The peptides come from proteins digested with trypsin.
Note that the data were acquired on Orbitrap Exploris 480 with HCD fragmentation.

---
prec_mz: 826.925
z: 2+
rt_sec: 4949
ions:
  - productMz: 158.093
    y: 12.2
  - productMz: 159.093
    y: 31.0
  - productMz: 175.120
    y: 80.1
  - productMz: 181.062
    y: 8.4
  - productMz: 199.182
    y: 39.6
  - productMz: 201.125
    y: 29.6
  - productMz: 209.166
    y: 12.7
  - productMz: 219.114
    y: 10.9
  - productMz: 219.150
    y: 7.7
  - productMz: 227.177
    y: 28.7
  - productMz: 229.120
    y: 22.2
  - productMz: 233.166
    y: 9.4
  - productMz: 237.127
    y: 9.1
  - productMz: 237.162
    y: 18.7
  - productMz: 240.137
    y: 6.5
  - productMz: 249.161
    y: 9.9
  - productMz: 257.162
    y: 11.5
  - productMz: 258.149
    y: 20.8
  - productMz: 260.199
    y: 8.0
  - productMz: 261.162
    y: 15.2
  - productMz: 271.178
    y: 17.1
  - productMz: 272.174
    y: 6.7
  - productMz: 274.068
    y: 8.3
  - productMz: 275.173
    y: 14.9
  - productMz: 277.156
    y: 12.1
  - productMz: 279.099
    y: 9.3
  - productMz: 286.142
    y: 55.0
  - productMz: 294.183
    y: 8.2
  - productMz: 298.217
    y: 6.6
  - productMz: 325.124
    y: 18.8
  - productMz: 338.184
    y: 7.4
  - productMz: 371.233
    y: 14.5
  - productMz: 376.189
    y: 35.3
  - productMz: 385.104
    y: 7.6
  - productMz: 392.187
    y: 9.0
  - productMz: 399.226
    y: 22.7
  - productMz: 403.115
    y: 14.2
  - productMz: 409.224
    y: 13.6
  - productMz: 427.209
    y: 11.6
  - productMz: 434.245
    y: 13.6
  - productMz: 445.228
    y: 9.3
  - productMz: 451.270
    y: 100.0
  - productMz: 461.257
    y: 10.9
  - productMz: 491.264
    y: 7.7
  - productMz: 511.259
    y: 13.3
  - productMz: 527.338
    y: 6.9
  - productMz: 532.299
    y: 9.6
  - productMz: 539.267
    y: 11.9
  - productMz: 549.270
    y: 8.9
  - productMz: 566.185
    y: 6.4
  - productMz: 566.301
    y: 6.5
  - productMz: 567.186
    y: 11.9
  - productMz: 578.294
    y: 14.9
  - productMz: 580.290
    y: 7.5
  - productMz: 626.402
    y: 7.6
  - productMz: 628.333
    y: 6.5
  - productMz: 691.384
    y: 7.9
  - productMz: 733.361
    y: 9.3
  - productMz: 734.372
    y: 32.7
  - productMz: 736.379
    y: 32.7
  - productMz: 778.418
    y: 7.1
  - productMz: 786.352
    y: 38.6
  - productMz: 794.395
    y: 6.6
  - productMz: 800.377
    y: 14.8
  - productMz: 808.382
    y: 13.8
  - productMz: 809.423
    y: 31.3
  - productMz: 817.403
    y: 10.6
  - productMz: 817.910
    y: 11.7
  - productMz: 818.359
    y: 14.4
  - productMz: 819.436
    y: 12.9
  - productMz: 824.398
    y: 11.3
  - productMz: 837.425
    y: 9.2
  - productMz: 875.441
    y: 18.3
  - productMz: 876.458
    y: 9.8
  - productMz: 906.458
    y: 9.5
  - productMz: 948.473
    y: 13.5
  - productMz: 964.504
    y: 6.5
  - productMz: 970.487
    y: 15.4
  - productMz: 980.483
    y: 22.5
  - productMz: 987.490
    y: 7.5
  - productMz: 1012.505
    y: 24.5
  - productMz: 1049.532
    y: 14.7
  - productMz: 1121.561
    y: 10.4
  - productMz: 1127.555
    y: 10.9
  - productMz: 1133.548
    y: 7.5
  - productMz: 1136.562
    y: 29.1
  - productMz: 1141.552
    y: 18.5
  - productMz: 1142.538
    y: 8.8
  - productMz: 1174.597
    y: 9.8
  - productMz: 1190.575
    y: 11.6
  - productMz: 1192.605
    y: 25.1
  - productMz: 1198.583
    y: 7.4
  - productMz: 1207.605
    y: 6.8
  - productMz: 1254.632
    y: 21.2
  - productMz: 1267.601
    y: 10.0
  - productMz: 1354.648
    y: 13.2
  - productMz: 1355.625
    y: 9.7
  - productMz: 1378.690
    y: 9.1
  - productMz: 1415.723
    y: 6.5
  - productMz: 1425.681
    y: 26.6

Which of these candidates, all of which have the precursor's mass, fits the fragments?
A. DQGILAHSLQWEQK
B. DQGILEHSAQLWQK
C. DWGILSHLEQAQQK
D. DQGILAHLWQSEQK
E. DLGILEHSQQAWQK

Answer: E (DLGILEHSQQAWQK). Matched b and y ions stand at 2 for A, 4 for B, 3 for C, 2 for D and 13 for E.

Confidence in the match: 0.99
Peak identities: 275.17 (y2 +QK) | 461.26 (y3 +W) | 532.30 (y4 +A) | 875.44 (y7 +SQQ) | 1012.51 (y8 +H) | 1141.55 (y9 +E) | 1254.63 (y10 +L) | 229.12 (b2 +DL) | 286.14 (b3 +G) | 399.23 (b4 +I) | 778.42 (b7 +LEH) | 1121.56 (b10 +SQQ) | 1192.61 (b11 +A) | 1378.69 (b12 +W) | 257.16 (y2-H2O) | 1174.60 (b11-H2O) | 201.13 (a2) | 258.15 (a3) | 371.23 (a4) | 817.91 (parent-H2O(2+)) | 159.09 (imm W)